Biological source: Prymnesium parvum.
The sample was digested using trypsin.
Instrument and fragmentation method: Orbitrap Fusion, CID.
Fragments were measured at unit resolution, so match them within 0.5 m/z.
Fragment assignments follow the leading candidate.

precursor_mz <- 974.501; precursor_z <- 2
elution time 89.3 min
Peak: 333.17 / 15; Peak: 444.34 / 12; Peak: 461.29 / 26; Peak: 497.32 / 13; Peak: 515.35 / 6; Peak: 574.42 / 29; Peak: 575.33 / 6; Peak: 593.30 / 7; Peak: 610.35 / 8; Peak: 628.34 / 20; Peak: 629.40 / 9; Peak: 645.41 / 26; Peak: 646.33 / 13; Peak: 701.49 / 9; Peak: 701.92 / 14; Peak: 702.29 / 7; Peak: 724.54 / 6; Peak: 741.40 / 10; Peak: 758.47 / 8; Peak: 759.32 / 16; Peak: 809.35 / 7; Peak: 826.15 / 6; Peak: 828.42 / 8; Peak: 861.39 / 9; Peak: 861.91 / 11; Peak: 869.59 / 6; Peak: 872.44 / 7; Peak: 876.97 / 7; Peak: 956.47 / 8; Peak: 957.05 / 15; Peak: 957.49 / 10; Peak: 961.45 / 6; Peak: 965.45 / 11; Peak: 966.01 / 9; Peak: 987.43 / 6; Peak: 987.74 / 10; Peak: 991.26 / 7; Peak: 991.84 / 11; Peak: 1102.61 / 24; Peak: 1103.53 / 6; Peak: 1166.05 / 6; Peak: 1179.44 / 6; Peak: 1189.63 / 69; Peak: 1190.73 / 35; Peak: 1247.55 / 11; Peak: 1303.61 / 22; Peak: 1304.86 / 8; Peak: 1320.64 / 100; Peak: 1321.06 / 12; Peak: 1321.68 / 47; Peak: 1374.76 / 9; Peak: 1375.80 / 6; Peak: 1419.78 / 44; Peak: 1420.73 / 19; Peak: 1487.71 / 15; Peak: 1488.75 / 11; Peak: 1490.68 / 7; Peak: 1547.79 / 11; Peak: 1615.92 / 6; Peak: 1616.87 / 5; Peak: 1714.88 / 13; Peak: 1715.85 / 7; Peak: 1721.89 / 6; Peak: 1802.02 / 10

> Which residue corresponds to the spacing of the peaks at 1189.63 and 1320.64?
With a residue mass of 131.04, methionine (M) matches the gap of 131.01.

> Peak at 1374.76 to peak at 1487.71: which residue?
Observed 112.95, residue mass 113.08, matched to leucine or isoleucine (L/I).

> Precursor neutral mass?
Evaluating 2 × (m/z − 1.00728) gives 1946.987 Da.

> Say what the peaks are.
333.17,y3 +VSK
461.29,y4 +Q
574.42,y5 +L
645.41,y6 +A
758.47,y7 +L
872.44,y8 +N
987.74,y9 +D
1102.61,y10 +D
1189.63,y11 +S
1320.64,y12 +M
1419.78,y13 +V
1490.68,y14 +A
1547.79,y15 +G
1721.89,y17 +SS
861.91,y17++
628.34,b7
759.32,b8 +M
961.45,b10 +SD
1303.61,b13 +DNL
1374.76,b14 +A
1487.71,b15 +L
1615.92,b16 +Q
1714.88,b17 +V
1802.02,b18 +S
444.34,y4-NH3
701.49,y13-H2O++
610.35,b7-H2O
741.40,b8-H2O
828.42,b9-H2O
965.45,precursor-H2O++
575.33,y5 isotope
629.40,b7 isotope
646.33,y6 isotope
1103.53,y10 isotope
1190.73,y11 isotope
1375.80,b14 isotope
1420.73,y13 isotope
1488.75,b15 isotope
1715.85,b17 isotope

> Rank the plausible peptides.
LLSSGAVMSDDNLALQVSK
Conf.: 0.99

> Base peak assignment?
m/z 1320.64: y12, the last 12 residues (MSDDNLALQVSK), charge 1+.

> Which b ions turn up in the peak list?
b7, b8, b10, b13, b14, b15, b16, b17 and b18.

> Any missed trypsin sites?
None.

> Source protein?
Uncharacterized protein (AB1Y20_014066, A0AB34IGW4), residues 85 to 103.